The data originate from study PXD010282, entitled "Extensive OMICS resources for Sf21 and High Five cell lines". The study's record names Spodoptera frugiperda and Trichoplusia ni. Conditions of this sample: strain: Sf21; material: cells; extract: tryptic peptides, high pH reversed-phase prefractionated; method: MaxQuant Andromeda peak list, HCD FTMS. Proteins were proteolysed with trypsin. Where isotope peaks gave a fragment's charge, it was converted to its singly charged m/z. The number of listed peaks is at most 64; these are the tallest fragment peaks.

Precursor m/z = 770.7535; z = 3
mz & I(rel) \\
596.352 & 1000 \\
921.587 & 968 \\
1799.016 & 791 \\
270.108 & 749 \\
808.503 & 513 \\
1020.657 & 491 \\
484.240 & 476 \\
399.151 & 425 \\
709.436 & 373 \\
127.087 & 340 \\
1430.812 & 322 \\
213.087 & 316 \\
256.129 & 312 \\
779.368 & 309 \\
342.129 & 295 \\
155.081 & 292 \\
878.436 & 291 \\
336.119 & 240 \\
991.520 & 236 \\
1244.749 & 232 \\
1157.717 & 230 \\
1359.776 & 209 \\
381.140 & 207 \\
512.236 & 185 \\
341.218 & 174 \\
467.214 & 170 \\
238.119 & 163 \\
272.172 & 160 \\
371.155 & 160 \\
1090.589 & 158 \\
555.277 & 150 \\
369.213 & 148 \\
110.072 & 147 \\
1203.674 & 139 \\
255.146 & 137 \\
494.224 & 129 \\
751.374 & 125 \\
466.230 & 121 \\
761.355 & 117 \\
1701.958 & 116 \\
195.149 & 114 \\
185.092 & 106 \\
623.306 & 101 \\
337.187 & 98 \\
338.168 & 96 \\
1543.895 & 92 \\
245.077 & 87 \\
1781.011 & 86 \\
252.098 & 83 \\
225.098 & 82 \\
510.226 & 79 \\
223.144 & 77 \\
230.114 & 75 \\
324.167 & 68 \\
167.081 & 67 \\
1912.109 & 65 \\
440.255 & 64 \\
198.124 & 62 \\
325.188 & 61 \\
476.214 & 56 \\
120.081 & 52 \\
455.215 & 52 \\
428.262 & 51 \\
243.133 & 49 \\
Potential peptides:
- GPDELPSAIADSHVIVIPAGVPR	99%
Modifications: none
Explained intensity: 79%
Backbone bonds with an ion: 17 of 22
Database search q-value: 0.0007
Observed mass: 2309.239 Da
Labelled peaks:
- 110.072: immonium H
- 127.087: a2
- 155.081: b2
- 167.081: internal-PS-18
- 185.092: internal-PS
- 213.087: internal-PD
- 225.098: internal-SH
- 238.119: internal-PSA-18
- 243.133: internal-EL
- 245.077: internal-DE
- 252.098: b3-18
- 255.146: y2-17
- 256.129: internal-PSA
- 270.108: b3
- 272.172: y2
- 324.167: internal-SHV
- 325.188: internal-PAGV
- 342.129: internal-PDE
- 369.213: internal-LPSA
- 371.155: a4
- 381.140: b4-18
- 399.151: b4
- 428.262: y4
- 455.215: internal-PDEL
- 484.240: a5
- 494.224: b5-18
- 512.236: b5
- 555.277: internal-PSAIAD
- 596.352: y6
- 709.436: y7
- 808.503: y8
- 921.587: y9
- 1020.657: y10
- 1157.717: y11
- 1244.749: y12
- 1359.776: y13
- 1430.812: y14
- 1543.895: y15
- 1701.958: y17
- 1781.011: y18-18
- 1799.016: y18
- 1912.109: y19